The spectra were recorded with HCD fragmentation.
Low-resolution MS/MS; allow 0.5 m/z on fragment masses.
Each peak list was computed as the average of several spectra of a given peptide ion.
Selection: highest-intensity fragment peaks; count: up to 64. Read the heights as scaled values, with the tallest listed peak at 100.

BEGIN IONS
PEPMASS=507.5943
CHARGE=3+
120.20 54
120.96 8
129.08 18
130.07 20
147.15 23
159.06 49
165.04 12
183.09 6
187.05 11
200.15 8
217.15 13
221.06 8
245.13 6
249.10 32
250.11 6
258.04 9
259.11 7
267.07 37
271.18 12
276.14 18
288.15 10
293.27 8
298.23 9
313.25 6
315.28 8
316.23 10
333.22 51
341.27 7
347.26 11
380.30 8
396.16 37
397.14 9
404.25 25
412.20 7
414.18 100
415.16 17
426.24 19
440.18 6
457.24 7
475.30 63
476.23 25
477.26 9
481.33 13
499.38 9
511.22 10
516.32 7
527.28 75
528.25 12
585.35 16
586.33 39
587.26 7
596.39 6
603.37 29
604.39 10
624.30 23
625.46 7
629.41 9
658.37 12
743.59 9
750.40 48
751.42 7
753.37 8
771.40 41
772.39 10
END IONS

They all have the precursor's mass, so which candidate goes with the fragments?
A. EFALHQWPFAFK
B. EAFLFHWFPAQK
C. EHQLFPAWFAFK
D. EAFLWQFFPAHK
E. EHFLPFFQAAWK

Choice E (EHFLPFFQAAWK). How many b and y ions match? 3 for A, 4 for B, 4 for C, 2 for D and 11 for E.

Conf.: confident, 99%
Explained peaks:
F immonium	120.20
y1-H2O	129.08
y1-NH3	130.07
y1	147.15
W immonium	159.06
b2-H2O	249.10
b2	267.07
y2	333.22
b3-H2O	396.16
b3-H2O iso1	397.14
y3	404.25
b3	414.18
b3 iso1	415.16
y4-H2O	457.24
y4	475.30
y4 iso1	476.23
b4	527.28
b4 iso1	528.25
y5-H2O	585.35
a5	596.39
y5	603.37
y5 iso1	604.39
b5	624.30
b5 iso1	625.46
y6	750.40
y6 iso1	751.42
b6-H2O	753.37
b6	771.40
b6 iso1	772.39